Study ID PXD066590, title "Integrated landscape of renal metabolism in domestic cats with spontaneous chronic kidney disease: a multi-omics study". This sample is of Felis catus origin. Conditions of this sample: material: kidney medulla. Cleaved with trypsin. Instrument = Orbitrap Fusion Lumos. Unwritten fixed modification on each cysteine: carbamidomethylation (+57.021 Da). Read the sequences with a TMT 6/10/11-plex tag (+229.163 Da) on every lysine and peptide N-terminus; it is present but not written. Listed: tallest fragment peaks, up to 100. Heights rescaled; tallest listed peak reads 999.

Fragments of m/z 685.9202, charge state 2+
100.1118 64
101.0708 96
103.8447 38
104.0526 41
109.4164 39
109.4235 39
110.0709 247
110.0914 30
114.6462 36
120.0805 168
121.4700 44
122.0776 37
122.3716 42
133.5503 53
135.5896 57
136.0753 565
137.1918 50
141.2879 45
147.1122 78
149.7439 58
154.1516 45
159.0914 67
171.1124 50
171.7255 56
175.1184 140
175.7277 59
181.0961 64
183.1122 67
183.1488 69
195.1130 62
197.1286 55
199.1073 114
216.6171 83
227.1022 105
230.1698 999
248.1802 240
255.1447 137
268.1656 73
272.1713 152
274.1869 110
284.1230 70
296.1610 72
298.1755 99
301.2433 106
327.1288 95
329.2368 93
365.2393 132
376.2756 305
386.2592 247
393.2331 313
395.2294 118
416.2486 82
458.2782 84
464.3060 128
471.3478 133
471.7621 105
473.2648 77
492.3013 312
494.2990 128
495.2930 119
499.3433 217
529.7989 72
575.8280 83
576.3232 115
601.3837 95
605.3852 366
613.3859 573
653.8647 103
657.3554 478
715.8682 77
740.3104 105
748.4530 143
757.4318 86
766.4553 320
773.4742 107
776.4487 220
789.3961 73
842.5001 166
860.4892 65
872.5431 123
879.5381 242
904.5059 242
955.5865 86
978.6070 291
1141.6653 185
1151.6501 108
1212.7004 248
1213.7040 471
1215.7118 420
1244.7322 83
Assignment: YVLPAVLNPR - 99%
Mods: only the fixed ones; Formula: C62[13C]4H108N15[15N]O15; Error: -1.9 ppm; Explained intensity: 34%; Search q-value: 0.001; Residues the ladder does not order: P4-A5, L7-N8
What each peak is:
imm(Y): 136.08
y1: 175.12
intact tag: 230.17
y2-NH3: 255.14
int PAV: 268.17
y2: 272.17
a1: 365.24
b1: 393.23
a2: 464.31
b2: 492.30
int PAVLN: 495.29
b3: 605.39
y7: 766.46
b5: 773.47
b6: 872.54
y8: 879.54
y9: 978.61